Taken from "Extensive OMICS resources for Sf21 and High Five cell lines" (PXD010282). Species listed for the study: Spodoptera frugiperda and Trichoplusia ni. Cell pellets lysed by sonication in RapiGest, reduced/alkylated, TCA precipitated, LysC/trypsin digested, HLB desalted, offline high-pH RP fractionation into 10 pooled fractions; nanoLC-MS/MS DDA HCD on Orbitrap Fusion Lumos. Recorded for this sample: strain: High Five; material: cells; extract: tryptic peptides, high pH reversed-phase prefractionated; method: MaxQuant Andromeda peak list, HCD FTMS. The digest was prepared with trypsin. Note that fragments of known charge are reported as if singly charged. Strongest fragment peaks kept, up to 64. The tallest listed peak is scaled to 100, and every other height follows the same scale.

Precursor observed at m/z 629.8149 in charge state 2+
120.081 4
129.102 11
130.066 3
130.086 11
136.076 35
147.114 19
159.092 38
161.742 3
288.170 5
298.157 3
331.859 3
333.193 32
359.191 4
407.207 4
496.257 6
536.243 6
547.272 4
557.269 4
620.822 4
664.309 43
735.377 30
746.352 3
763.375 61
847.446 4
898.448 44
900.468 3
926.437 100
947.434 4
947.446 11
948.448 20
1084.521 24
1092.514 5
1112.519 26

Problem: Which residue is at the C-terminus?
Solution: K, that is, lysine.

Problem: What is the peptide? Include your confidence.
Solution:
1. RSYEQVYWK [99%]

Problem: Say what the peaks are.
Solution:
  129.102 y1-H2O
  130.086 y1-NH3
  136.076 imm Y
  147.114 y1
  159.092 imm W
  333.193 y2
  407.207 b3
  496.257 y3
  536.243 b4
  664.309 b5
  735.377 a6
  746.352 b6-NH3
  763.375 b6
  898.448 a7
  926.437 b7
  1084.521 y8-H2O
  1112.519 b8